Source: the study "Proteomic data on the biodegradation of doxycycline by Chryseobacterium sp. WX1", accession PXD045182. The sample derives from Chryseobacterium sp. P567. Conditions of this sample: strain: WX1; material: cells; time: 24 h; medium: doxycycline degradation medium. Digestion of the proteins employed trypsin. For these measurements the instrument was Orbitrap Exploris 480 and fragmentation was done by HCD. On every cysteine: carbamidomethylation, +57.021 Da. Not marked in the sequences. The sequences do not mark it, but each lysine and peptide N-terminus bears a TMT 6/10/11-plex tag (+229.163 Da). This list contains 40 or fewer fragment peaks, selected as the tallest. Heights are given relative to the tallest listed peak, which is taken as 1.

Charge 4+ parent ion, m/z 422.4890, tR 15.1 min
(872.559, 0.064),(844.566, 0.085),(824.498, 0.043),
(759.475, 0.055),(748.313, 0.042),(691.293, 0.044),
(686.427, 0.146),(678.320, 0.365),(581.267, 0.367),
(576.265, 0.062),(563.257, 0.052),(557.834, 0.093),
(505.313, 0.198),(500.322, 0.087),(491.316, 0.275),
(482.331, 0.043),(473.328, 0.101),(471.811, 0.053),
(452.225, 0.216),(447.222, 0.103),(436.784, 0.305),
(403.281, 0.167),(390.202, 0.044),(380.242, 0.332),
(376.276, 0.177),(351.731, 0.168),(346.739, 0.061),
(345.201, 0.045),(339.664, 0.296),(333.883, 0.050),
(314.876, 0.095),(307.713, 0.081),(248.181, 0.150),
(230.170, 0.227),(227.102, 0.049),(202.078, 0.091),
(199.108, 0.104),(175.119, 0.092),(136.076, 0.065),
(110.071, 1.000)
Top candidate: KN(deam)GIHPENYR - 99%
Chemical formula: C69[13C]8H121N19[15N]2O21; Calculated mass: 1685.9255 Da; Error: +0.8 ppm; Share of listed intensity explained: 66%; Bonds covered: 7 of 9; Neutral mass: 1685.927 Da
Explained peaks:
(872.559, 0.064) = b(4),(844.566, 0.085) = a(4),(824.498, 0.043) = ?,
(759.475, 0.055) = b(3),(748.313, 0.042) = ?,(691.293, 0.044) = ?,
(686.427, 0.146) = ?,(678.320, 0.365) = y(5),(581.267, 0.367) = y(4),
(576.265, 0.062) = ?,(563.257, 0.052) = y(4)-H2O,(557.834, 0.093) = ?,
(505.313, 0.198) = b(5)²⁺,(500.322, 0.087) = ?,(491.316, 0.275) = ?,
(482.331, 0.043) = ?,(473.328, 0.101) = ?,(471.811, 0.053) = ?,
(452.225, 0.216) = y(3),(447.222, 0.103) = ?,(436.784, 0.305) = b(4)²⁺,
(403.281, 0.167) = ?,(390.202, 0.044) = ?,(380.242, 0.332) = b(3)²⁺,
(376.276, 0.177) = ?,(351.731, 0.168) = b(2)²⁺,(346.739, 0.061) = ?,
(345.201, 0.045) = ?,(339.664, 0.296) = y(5)²⁺,(333.883, 0.050) = ?,
(314.876, 0.095) = ?,(307.713, 0.081) = ?,(248.181, 0.150) = ?,
(230.170, 0.227) = intact tag,(227.102, 0.049) = PE internal,(202.078, 0.091) = ?,
(199.108, 0.104) = PE-CO internal,(175.119, 0.092) = y(1),(136.076, 0.065) = immonium Y,
(110.071, 1.000) = immonium H